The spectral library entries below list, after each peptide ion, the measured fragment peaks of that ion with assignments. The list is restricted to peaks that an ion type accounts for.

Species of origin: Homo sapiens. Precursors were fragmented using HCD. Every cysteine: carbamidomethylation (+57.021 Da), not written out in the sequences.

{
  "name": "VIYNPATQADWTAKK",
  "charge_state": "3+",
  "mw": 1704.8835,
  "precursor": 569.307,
  "mzs": [101.071, 129.102, 130.086, 136.076, 141.101, 147.113, 169.097, 185.165, 212.103, 213.160, 249.160, 250.119, 277.154, 278.113, 346.245, 490.268, 560.293, 599.816, 600.311, 608.820, 633.370, 665.836, 666.338, 747.372, 748.389, 819.442, 947.490, 1048.539, 1119.568, 1216.632],
  "intensities": [10, 37, 7, 47, 5, 15, 9, 100, 3, 32, 7, 3, 7, 23, 3, 4, 7, 15, 10, 92, 8, 10, 10, 24, 14, 11, 6, 14, 3, 18],
  "assignment": ["imm. Q", "y1-H2O", "y1-NH3", "imm. Y", "PA-CO internal", "y1", "PA internal", "a2", "NP internal", "b2", "IY-CO internal", "YN-CO internal", "IY internal", "YN internal", "y3", "b4", "y10 2+", "y11-H2O 2+", "y11-NH3 2+", "y11 2+", "y5", "y12 2+", "y12 2+ 13C", "y13 2+", "y6", "y7", "y8", "y9", "y10", "y11"]
}
Confidence: firm, 99%